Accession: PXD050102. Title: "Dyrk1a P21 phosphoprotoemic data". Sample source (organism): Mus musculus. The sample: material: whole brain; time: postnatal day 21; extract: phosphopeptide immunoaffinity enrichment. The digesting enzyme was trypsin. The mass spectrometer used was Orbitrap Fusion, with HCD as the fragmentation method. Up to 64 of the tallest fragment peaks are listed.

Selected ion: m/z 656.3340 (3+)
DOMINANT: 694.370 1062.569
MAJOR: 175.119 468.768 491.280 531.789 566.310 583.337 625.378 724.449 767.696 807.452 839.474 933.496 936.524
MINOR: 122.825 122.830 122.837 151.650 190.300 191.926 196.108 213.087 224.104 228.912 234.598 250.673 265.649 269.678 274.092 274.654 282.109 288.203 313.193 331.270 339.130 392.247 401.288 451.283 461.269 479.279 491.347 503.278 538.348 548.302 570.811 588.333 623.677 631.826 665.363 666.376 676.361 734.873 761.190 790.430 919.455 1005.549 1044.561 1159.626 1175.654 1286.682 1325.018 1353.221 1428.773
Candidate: [TMTpro]-SSSQLGS[Phospho]PDVSHLIR (prob. 0.99)
Monoisotopic mass: 1965.9846 Da
Precursor mass error: -2.2 ppm
Explained intensity: 66%
Source protein: Protein TANC2 (Tanc2, A2A690)
Species: Mus musculus
Observed mass: 1965.980 Da
Order not fixed by the main ion series: G6-S7
Ions assigned: 175.119 y1, 288.203 y2, 401.288 y3, 538.348 y4, 269.678 y4++, 625.378 y5, 313.193 y5++, 724.449 y6, 839.474 y7, 936.524 y8, 468.768 y8++, 392.247 b1, 479.279 b2, 566.310 b3, 694.370 b4, 807.452 b5, 1005.549 y9-H3PO4, 503.278 y9-H3PO4++, 1062.569 y10-H3PO4, 531.789 y10-H3PO4++, 1175.654 y11-H3PO4, 588.333 y11-H3PO4++, 461.269 b2-H2O, 548.302 b3-H2O, 676.361 b4-H2O, 790.430 b5-NH3, 933.496 b7-H3PO4, 734.873 b12-H3PO4++, 451.283 a2, 666.376 a4, 623.677 precursor-H3PO4+++, 213.087 internal-PD